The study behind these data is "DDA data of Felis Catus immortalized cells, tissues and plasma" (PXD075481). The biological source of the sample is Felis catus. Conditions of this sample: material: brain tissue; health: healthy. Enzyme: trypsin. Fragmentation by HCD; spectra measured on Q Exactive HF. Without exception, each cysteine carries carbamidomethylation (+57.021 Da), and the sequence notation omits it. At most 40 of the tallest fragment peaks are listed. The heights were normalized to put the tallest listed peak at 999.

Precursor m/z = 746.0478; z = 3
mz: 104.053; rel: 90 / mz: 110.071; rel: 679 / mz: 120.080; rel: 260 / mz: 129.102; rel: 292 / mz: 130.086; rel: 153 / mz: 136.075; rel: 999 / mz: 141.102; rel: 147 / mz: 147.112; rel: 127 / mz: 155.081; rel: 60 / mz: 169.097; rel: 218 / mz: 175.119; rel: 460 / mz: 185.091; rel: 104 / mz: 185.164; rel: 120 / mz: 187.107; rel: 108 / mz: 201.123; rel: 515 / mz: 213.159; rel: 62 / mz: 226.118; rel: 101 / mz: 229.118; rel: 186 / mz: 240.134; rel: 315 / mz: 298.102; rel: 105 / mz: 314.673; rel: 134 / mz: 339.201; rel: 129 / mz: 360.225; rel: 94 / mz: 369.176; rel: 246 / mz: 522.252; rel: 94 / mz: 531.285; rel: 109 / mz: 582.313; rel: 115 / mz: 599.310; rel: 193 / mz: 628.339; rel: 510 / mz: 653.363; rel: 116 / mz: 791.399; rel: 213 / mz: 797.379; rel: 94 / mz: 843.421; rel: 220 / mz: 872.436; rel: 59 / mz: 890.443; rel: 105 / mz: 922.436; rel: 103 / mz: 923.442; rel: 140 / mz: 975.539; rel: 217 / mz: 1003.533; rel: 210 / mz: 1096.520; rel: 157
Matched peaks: 147.11 y(1), 522.25 y(6), 797.38 y(9), 1096.52 y(12), 890.44 b(7), 1003.53 b(8), 599.31 b(10)^2, 129.10 y(1)-H2O, 130.09 y(1)-NH3, 872.44 b(7)-H2O, 975.54 a(8), 110.07 immonium H, 120.08 immonium F, 136.08 immonium Y
Sequence: WRYPSLSLHGIEGAFSGSGSK
Conf.: probable
Could also be: none in contention
Formula: C101H150N28O30
Theoretical neutral mass: 2235.1073 Da
Bonds covered: 7 of 20
Source protein: Cytosolic non-specific dipeptidase (CNDP2, A0ABI7X4T6)
Observed mass: 2235.122 Da